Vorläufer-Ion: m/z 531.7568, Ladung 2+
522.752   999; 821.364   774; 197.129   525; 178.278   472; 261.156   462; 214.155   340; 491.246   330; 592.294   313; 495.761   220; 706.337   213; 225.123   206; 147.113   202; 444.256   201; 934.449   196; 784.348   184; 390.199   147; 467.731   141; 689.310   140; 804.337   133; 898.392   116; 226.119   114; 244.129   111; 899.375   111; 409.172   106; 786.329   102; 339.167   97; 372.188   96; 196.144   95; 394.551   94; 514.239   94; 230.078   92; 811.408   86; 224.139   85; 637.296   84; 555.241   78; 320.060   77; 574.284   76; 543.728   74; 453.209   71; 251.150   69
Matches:
1. QLDNTTENK	0.99
Elemental formula: C42H71N13O19
Monoisotopic mass: 1061.4989 Da
Intensity explained: 70%
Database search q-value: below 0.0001
Protein's organism: Homo sapiens
Observed mass: 1061.499 Da
Order taken from the database: none
Peaks accounted for:
mz,ion
522.752,p-H2O++
821.364,y7+
261.156,y2+
214.155,a2+
491.246,y4+
592.294,y5+
706.337,y6+
225.123,b2-NH3+
147.113,y1+
934.449,y8+
784.348,b7-H2O+
390.199,y3+
467.731,y8++
689.310,y6-NH3+
804.337,y7-NH3+
898.392,b8-H2O+
244.129,y2-NH3+
899.375,b8-NH3+
339.167,b3-H2O+
372.188,y3-H2O+
230.078,internal-DN
224.139,b2-H2O+
555.241,b5-NH3+
574.284,y5-H2O+
453.209,b4-H2O+

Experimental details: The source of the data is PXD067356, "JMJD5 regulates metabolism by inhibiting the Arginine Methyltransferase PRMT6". The study's record names Homo sapiens and Mus musculus. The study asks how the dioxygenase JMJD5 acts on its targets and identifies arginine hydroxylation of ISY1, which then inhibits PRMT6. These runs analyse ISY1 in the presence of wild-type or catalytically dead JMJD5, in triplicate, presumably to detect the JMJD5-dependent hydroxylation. Proteolysis was carried out with trypsin. The fragmentation method was HCD, and the measurements were made on Orbitrap Fusion Lumos.